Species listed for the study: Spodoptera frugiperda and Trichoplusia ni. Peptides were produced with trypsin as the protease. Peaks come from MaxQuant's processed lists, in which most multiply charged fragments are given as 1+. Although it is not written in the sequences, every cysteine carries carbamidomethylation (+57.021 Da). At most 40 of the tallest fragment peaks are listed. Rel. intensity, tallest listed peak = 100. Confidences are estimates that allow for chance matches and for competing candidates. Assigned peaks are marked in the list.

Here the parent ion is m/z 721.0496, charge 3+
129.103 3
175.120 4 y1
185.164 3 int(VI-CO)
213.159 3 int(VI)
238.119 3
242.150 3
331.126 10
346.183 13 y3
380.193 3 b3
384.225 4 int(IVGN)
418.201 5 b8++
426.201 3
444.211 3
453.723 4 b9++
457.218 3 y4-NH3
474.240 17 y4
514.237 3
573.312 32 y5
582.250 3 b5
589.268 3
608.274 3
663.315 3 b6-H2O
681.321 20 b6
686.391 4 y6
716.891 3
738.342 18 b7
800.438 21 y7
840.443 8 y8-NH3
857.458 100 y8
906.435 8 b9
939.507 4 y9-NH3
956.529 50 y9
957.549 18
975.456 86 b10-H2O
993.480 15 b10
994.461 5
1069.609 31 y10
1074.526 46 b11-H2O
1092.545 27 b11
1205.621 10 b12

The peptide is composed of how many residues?
Number of residues: 21.

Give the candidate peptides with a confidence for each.
EIHSDVGPASVIVGNLVQGNR - near certain